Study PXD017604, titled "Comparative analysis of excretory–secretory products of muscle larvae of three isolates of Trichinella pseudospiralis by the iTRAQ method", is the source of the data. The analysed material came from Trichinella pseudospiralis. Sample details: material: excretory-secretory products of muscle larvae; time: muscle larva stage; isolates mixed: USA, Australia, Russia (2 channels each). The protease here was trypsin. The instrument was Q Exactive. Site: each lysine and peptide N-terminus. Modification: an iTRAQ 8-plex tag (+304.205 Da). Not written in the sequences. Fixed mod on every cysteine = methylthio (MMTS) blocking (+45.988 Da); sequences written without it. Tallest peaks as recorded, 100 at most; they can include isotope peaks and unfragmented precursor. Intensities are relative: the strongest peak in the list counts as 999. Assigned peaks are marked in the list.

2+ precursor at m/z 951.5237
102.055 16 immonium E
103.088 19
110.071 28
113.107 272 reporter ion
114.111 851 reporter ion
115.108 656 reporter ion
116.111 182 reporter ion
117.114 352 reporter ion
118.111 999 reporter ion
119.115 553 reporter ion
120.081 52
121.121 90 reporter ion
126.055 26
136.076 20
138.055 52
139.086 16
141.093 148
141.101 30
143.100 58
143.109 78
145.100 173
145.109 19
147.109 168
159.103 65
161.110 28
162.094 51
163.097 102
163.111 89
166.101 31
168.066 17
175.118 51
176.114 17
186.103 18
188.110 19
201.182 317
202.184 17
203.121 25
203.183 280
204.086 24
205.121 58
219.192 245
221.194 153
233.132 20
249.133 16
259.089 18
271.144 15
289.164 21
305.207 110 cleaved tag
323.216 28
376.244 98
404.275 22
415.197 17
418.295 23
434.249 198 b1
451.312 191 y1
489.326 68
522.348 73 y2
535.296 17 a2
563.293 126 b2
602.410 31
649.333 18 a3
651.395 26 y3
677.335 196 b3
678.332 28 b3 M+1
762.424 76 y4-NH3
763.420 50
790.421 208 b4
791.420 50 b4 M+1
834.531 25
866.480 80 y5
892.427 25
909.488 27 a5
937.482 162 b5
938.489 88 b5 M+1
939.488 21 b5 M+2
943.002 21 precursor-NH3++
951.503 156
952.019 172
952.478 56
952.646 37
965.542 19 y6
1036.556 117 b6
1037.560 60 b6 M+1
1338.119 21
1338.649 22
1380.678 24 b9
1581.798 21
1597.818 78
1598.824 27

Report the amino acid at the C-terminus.
K (lysine).

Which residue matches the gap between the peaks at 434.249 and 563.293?
A gap of 129.044 fits glutamate (E), residue mass 129.043.

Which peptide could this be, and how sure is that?
EENLFVSQEAK
Match confidence: very strong

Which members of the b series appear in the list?
b1, b2, b3, b4, b5, b6 and b9.

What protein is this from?
Uncharacterized protein (T4E_2327, A0A0V0YL07), residues 151 to 161 (other genes whose proteins hold it: 1).

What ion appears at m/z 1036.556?
What appears at m/z 1036.556 is b6, namely the first 6 residues (EENLFV), charge 1+.